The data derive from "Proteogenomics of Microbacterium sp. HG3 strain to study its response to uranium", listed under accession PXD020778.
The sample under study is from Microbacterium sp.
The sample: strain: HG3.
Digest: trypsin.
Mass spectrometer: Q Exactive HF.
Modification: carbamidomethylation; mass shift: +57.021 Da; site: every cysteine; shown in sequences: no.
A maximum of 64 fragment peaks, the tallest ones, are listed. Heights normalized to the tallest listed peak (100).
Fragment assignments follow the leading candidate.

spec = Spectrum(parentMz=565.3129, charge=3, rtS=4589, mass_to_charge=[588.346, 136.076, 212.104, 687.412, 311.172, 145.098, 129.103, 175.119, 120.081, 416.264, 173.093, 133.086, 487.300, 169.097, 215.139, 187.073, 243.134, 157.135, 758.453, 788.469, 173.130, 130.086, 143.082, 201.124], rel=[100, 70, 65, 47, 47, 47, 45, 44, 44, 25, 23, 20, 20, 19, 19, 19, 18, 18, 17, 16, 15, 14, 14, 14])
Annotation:
  145.098 a2
  169.097 int AP
  173.093 b2
  173.130 int VT-28
  175.119 y1
  187.073 int AD
  201.124 int VT
  212.104 int PN
  311.172 int PNV
  416.264 y3
  487.300 y4
  588.346 y5
  687.412 y6
  758.453 y7
Rank 1: TAPNVPAVADAVTALQR (prob. 90%)
Elemental formula: C73H124N22O24
Mass error: +0.6 ppm
Bond coverage: 7 of 16
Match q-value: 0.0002
Precursor neutral mass: 1692.917 Da
Residues whose order the peaks leave open: T1-A2, P3-D10, L15-Q16